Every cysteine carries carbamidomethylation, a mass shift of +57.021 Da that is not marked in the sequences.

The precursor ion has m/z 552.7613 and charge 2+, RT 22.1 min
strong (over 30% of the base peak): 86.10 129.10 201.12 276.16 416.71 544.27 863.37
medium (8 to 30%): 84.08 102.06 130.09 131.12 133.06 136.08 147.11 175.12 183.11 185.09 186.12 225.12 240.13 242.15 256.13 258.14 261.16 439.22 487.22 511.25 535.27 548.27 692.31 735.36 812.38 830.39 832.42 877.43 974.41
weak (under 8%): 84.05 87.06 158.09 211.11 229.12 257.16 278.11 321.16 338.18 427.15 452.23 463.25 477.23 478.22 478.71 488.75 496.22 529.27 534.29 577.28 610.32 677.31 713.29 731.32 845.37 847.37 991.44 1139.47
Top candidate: IQGEEASEKN
ID confidence: high
Mods: none; Elemental formula: C44H73N13O20; Monoisotopic mass: 1103.5095 Da; Explained intensity: 33%; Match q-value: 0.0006
Peak identities: 86.10 (imm(L/I)) | 863.37 (y8) | 84.08 (imm(K-NH3)) | 242.15 (b2) | 261.16 (y2) | 225.12 (b2-NH3) | 548.27 (y5) | 974.41 (y9-NH3) | 487.22 (y9-H2O 2+) | 102.06 (imm(E)) | 133.06 (y1) | 477.23 (y4) | 87.06 (imm(N)) | 677.31 (y6) | 478.22 (b9-NH3 2+) | 84.05 (imm(E-H2O)) | 496.22 (y9 2+) | 991.44 (y9) | 845.37 (y8-H2O)

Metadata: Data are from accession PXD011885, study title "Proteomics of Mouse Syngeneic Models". Organism(s): Mus musculus. Recorded for this sample: strain: MC38; tumor type: colorectal cancer; extract: membrane-enriched fraction. Proteins were subjected to digestion with trypsin. Fragmentation by HCD; spectra measured on Q Exactive.